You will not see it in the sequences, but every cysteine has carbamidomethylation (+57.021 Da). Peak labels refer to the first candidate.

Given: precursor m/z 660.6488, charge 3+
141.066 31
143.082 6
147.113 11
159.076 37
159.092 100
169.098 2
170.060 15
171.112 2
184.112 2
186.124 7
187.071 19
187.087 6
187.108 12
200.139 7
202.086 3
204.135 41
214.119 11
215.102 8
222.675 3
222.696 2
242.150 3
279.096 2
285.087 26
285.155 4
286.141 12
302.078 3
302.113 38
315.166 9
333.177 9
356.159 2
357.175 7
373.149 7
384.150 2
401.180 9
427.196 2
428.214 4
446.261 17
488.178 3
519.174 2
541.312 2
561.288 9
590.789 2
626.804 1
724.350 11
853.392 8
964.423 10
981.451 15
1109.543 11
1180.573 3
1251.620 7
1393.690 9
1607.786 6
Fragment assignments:
143.08	internal AA
147.11	y1
159.08	a2
159.09	immonium W
171.11	internal VA
186.12	y2-H2O
187.07	b2
187.11	y2-NH3
200.14	internal AK
204.14	y2
214.12	internal AAA
215.10	internal DV
242.15	internal VAA
279.10	internal YD
285.16	internal AAAA
286.14	internal DVA
302.11	internal WD
315.17	y3-H2O
333.18	y3
357.18	internal DVAA
373.15	b3
401.18	internal WDV
427.20	y7++
446.26	y4
488.18	b4
561.29	y5
590.79	y10++
724.35	y6
853.39	y7
964.42	y8-NH3
981.45	y8
1109.54	y9
1180.57	y10
1251.62	y11
1393.69	y13
1607.79	y15
Candidate: GEWDVAAAAKQEYDLEGK (confidence 99%)
PTMs: none
Molecular formula: C87H130N22O31
Theoretical neutral mass: 1978.9272 Da
Share of listed intensity explained: 82%
Bonds covered: 15 of 17
Order not shown by the fragments: G1-E2

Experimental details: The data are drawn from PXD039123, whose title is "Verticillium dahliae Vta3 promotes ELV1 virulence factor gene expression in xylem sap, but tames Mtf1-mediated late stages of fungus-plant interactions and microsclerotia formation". Species: Verticillium dahliae JR2. Recorded for this sample: strain: JR2; material: mycelium; medium: potato dextrose medium; time: 5 days growth; extract: GFP-Trap pull-down eluate. Proteins were digested with trypsin. Data acquired on Q Exactive HF. Fragments with a clear isotope pattern were recalculated as singly charged ions.